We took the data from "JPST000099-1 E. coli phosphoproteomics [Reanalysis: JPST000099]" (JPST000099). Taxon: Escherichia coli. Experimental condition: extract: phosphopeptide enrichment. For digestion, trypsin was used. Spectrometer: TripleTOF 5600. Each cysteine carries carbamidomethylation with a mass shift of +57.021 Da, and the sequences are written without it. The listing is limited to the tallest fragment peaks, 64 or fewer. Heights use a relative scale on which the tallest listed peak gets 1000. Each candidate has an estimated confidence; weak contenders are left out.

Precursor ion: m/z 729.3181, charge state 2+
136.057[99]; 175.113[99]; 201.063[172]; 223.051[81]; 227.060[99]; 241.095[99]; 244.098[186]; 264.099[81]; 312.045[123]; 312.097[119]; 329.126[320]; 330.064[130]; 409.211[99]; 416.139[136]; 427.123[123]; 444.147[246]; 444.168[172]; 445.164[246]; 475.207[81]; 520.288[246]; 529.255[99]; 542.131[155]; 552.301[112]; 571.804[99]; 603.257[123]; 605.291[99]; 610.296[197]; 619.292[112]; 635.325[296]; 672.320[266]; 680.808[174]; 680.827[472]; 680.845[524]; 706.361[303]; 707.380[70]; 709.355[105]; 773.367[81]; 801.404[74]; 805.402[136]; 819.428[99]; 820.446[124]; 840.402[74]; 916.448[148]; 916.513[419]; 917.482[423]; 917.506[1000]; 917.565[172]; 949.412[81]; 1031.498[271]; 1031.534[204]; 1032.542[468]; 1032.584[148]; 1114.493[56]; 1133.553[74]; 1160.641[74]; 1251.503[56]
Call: S[Phospho]MQDPIADMLTR (near certain)
Mods: phosphorylation on S1
Calculated mass: 1456.6092 Da
Precursor mass error: +8.6 ppm
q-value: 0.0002
Precursor neutral mass: 1456.622 Da
Peak annotations:
- b3-H3PO4, 329.126
- y6, 706.361
- y5, 635.325
- b4-H3PO4, 444.147
- y4, 520.288
- y9, 1031.534
- b4, 542.131
- y7, 819.428